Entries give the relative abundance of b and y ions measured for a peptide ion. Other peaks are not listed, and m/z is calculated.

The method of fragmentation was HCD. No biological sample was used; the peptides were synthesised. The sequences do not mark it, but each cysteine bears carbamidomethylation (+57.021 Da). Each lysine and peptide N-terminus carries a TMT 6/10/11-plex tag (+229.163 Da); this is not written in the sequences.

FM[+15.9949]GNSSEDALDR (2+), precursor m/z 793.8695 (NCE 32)
175.12	86	y1
377.24	27	b1
474.27	100	y4
524.27	5	b2
589.29	14	y5
695.34	5	b4
782.37	5	b5
805.37	9	y7
892.40	5	y8
998.45	5	b7
1063.47	14	y10
1113.47	23	b8
1184.51	9	b9
1210.50	5	y11
1412.62	14	b11

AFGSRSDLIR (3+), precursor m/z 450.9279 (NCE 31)
175.12	58	y1
288.20	6	y2
301.21	11	b1
374.72	10	b5++
401.29	33	y3
418.23	2	b6++
448.28	11	b2
475.75	100	b7++
505.30	17	b3
516.31	12	y4
525.79	7	y9++
532.29	49	b8++
588.83	32	b9++
592.33	7	b4
603.35	24	y5
1063.57	2	b8

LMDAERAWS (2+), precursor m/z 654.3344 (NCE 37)
106.05	2	y1
292.13	8	y2
343.25	32	b1
473.25	55	b6++
474.29	17	b2
508.77	15	b7++
519.27	22	y4
589.32	98	b3
601.81	22	b8++
648.31	4	y5
660.36	41	b4
719.35	100	y6
789.40	36	b5
834.37	17	y7
965.41	40	y8

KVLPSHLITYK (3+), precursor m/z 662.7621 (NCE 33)
294.22	3	b1++
343.75	11	b2++
376.28	17	y1
400.29	37	b3++
448.82	3	b4++
492.34	17	b5++
502.31	6	y6++
539.34	22	y2
560.87	100	b6++
587.43	4	b1
594.35	5	y8++
617.41	63	b7++
640.39	62	y3
650.89	1	y9++
673.95	21	b8++
686.50	5	b2
724.47	5	b9++
753.47	54	y4
799.58	12	b3
806.01	1	b10++
866.55	19	y5
983.67	8	b5
1003.61	2	y6
1090.65	1	y7
1120.72	1	b6
1187.70	7	y8

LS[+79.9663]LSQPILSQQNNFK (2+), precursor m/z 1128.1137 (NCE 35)
343.25	73	b1
376.28	97	y1
510.25	16	b2
523.34	45	y2
623.34	9	b3
637.39	39	y3
709.40	10	y10++
710.37	3	b4
751.43	37	y4
838.43	19	b5
879.49	34	y5
1007.55	24	y6
1048.56	8	b7
1094.58	58	y7
1161.65	5	b8
1207.66	43	y8
1320.75	8	y9
1417.80	100	y10
1545.86	11	y11
1632.89	15	y12
1745.97	6	y13

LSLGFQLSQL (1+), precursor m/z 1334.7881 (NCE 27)
260.16	1	y2
343.25	21	b1
347.19	1	y3
430.29	20	b2
460.28	1	y4
543.37	36	b3
588.34	4	y5
600.39	22	b4
747.46	43	b5
792.43	1	y7
875.52	92	b6
905.51	4	y8
988.60	100	b7
992.54	15	y9
1075.63	53	b8
1203.69	57	b9

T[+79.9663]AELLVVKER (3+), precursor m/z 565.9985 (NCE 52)
175.12	100	y1
304.16	13	y2
331.21	16	y3++
380.75	4	y4++
411.18	9	b1
482.22	4	b2
486.82	8	y6++
543.37	6	y7++
607.89	3	y8++
611.26	18	b3
643.41	2	y9++
661.42	6	y3
724.35	6	b4
760.49	12	y4
859.56	11	y5
972.64	10	y6
1085.72	3	y7
1285.80	2	y9

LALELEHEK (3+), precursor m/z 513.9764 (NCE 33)
321.69	100	y3++
343.25	8	b1
376.28	52	y1
386.21	10	y4++
414.29	17	b2
442.76	14	y5++
505.32	95	y2
507.28	3	y6++
518.31	28	b7++
527.38	27	b3
563.82	1	y7++
582.83	13	b8++
599.34	5	y8++
642.38	49	y3
656.42	87	b4
769.50	47	b5
771.42	15	y4
884.50	3	y5
898.54	70	b6
1035.60	1	b7

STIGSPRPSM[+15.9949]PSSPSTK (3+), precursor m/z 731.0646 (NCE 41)
317.20	38	b1
331.21	8	y4++
374.72	2	y5++
376.28	55	y1
418.25	46	b2
464.77	30	b7++
466.77	5	y7++
477.32	30	y2
531.33	35	b3
556.82	8	b9++
564.36	21	y3
588.36	41	b4
661.41	100	y4
675.39	70	b5
748.44	33	y5
772.44	5	b6
835.47	16	y6
908.46	2	b16++
932.53	46	y7
1815.91	8	b16

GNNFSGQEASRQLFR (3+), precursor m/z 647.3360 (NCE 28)
175.12	100	y1
287.19	6	b1
322.19	11	y2
360.22	3	y5++
401.23	17	b2
435.27	8	y3
439.25	26	y7++
515.28	64	b3
563.33	15	y4
596.32	8	y10++
639.83	8	y11++
662.35	31	b4
689.34	10	b11++
713.37	9	y12++
749.38	25	b5
753.37	18	b12++
806.40	19	b6
809.91	21	b13++
827.41	3	y14++
883.44	50	b14++
934.46	13	b7
1063.50	14	b8

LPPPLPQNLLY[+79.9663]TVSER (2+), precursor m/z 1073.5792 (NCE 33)
175.12	7	y1
304.16	2	y2
343.25	100	b1
391.19	4	y3
440.31	14	b2
490.26	1	y4
591.31	2	y5
700.33	12	y11++
747.50	6	b5
756.88	1	y12++
805.40	7	y13++
834.34	3	y6
853.93	47	y14++
902.46	95	y15++
947.42	3	y7
1060.51	2	y8
1174.55	3	y9
1399.66	16	y11
1512.75	2	y12
1609.80	11	y13
1803.90	16	y15